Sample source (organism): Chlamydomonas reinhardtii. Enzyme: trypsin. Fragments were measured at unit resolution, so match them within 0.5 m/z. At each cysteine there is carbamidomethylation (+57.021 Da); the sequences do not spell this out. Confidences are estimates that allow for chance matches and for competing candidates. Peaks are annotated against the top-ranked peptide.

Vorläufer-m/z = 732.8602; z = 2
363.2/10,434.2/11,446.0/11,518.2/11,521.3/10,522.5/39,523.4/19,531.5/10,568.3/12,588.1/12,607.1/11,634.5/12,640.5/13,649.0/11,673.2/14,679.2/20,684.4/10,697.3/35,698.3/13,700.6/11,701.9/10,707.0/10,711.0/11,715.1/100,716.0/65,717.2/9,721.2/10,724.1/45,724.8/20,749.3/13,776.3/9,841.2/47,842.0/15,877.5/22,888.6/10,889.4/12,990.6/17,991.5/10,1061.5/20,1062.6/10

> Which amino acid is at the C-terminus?
Arginine (R).

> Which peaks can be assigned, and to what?
363.2 y3+, 434.2 y4+, 522.5 y10-H2O++, 531.5 y10++, 588.1 b6+, 634.5 y6+, 640.5 y12++, 724.1 parent-H2O++, 749.3 y7+, 877.5 y8+, 990.6 y9+, 991.5 y9+ iso1, 1061.5 y10+, 1062.6 y10+ iso1

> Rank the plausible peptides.
1. GQM[Oxidation]AALQDSLATSR: 99%

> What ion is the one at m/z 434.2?
The identity of the m/z 434.2 peak is y4+: the last 4 residues (ATSR), charge 1+.

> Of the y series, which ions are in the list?
y3, y4, y6, y7, y8, y9, y10 and y12.